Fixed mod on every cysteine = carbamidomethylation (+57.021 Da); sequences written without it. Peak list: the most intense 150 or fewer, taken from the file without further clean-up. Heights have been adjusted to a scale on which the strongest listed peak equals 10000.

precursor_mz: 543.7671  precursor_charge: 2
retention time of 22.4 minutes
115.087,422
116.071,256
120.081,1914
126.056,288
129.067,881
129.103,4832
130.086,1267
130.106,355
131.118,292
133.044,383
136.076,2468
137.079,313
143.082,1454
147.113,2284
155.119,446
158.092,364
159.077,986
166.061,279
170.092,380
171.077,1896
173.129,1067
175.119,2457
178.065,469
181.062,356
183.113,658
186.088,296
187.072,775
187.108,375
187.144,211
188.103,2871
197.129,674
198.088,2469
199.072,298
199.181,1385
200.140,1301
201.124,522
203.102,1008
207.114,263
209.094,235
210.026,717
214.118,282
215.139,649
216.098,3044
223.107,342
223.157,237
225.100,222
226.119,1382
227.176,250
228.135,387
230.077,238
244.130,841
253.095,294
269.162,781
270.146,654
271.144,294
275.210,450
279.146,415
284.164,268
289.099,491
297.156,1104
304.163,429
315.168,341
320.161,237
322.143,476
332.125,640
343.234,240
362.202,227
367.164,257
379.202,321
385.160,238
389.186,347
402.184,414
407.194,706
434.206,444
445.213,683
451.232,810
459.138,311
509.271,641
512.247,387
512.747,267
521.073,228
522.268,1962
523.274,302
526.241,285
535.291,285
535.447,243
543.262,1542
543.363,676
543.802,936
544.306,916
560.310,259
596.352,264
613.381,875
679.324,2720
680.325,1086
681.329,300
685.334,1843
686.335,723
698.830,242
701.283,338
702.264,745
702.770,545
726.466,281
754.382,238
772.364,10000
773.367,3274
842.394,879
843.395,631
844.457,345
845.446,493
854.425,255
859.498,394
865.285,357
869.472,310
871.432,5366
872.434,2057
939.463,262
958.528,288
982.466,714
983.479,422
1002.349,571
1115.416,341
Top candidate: NTVSYAFER, firm
Calculated mass: 1085.5142 Da
Mass error: +5.0 ppm
Intensity explained: 45%
Bonds covered: 7 of 8
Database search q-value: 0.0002
Observed mass: 1085.520 Da
Residues the ladder does not order: N1-T2
Ions assigned: 175.119 = y(1), 304.163 = y(2), 451.232 = y(3), 522.268 = y(4), 685.334 = y(5), 772.364 = y(6), 871.432 = y(7), 216.098 = b(2), 315.168 = b(3), 158.092 = y(1)-NH3, 434.206 = y(3)-NH3, 198.088 = b(2)-H2O, 199.072 = b(2)-NH3, 297.156 = b(3)-H2O, 188.103 = a(2), 173.129 = internal-TV-CO, 183.113 = internal-TV-H2O, 187.108 = internal-VS, 201.124 = internal-TV, 322.143 = internal-SYA, 120.081 = immonium F, 136.076 = immonium Y, 137.079 = immonium Y iso1, 523.274 = y(4) iso1, 686.335 = y(5) iso1, 773.367 = y(6) iso1, 872.434 = y(7) iso1

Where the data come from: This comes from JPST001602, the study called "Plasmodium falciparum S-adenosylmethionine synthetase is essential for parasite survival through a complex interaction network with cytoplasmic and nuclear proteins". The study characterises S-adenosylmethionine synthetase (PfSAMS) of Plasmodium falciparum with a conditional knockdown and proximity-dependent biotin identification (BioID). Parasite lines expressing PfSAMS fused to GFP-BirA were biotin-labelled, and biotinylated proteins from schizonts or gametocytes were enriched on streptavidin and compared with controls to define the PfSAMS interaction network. The peptides result from digestion with trypsin. The spectra were recorded with HCD fragmentation.